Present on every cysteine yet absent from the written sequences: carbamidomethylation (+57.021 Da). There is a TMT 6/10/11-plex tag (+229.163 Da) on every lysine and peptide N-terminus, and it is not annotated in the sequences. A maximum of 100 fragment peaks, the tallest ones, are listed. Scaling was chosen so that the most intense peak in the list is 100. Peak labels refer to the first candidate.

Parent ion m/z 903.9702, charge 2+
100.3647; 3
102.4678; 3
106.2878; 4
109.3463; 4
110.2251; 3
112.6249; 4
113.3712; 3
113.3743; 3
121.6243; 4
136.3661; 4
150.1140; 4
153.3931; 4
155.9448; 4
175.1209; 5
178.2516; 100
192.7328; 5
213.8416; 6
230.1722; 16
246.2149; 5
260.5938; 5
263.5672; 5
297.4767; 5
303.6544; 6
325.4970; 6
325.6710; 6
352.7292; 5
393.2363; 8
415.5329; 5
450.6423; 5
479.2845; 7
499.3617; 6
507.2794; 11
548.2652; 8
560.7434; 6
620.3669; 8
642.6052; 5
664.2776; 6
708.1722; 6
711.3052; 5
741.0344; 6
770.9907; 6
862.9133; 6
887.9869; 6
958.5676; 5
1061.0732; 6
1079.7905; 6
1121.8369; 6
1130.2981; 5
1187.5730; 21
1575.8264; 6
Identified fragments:
- y1, 175.12
- y4, 548.27
- y9, 1187.57
- b1, 393.24
- b2, 507.28
- b3, 620.37
- b6, 958.57
- a2, 479.28
- cleaved tag, 230.17
Peptide: YNLPIQWDNCVR
Estimated confidence: 0.99
Also possible: none found
Modified residues: only the fixed ones; Calculated monoisotopic mass: 1805.9086 Da; Explained intensity: 23%; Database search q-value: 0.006; Protein: DUF3893 domain-containing protein (Dhaf_0647, B8FVS6); Protein positions: 125-136; Order not shown by the fragments: P4-Q6, W7-D8, N9-V11

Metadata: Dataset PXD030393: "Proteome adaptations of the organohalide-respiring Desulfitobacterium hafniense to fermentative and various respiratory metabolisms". Species sampled: Desulfitobacterium hafniense DCB-2. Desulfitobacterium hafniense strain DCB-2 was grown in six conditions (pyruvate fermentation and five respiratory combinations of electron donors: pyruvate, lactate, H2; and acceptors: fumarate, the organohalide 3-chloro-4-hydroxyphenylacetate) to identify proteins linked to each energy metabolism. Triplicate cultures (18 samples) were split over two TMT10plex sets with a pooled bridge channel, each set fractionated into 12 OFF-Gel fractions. Sample conditions: strain: DCB-2; material: cells; extract: OFF-Gel peptide fraction; fraction: 06. Protein digestion was performed with trypsin. Instrument and fragmentation method: Orbitrap Fusion Lumos, HCD.